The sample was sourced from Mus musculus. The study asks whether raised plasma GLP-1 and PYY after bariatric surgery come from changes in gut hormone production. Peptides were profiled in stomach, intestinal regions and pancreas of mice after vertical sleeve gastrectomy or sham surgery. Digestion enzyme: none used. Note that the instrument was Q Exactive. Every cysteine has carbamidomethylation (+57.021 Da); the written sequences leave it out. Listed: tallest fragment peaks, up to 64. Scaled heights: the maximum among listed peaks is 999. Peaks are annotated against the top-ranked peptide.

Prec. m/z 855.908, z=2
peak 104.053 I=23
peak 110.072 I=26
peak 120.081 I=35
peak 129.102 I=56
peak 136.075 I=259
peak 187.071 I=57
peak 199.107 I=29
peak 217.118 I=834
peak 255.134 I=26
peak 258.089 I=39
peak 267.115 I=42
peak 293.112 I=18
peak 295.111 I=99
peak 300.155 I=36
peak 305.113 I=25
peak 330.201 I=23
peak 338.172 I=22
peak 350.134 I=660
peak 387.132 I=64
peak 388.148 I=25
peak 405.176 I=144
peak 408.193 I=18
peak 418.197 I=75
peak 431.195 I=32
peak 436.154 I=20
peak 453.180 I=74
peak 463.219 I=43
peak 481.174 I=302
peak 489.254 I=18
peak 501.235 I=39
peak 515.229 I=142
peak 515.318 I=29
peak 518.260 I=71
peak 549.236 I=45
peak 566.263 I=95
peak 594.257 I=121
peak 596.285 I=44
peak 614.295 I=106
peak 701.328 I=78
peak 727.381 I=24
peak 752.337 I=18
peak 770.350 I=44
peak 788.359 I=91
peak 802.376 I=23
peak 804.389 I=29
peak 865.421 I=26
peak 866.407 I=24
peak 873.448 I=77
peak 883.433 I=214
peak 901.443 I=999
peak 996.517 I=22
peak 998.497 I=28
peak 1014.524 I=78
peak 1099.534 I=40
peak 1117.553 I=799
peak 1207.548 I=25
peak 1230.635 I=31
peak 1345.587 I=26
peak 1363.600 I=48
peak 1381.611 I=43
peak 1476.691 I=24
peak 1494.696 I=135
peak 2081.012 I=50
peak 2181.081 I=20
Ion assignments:
104.053	imm(M)
136.075	imm(Y)
187.071	b2+
199.107	y2-H2O+
217.118	y2+
258.089	internal PC
267.115	internal YM-CO
293.112	internal EY
295.111	internal YM
330.201	y3+
350.134	b3+
387.132	internal PCE
408.193	internal YMI
453.180	a4+
481.174	b4+
515.229	internal PCEK
566.263	a5+
594.257	b5+
614.295	internal PCEKV
701.328	internal PCEKVS
1099.534	y10-H2O+
1117.553	y10+
1207.548	b10+
1230.635	y11+
1363.600	b12-H2O+
1381.611	b12+
1476.691	b13-H2O+
1494.696	b13+
Candidate sequences:
1) GEYMIPCEKVSSLPT [0.99]
Modifications: only the fixed ones
Formula: C74H119N17O25S2
Theoretical neutral mass: 1709.8004 Da
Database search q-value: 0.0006
Order taken from the database: G1-E2, P6-V10, P14-T15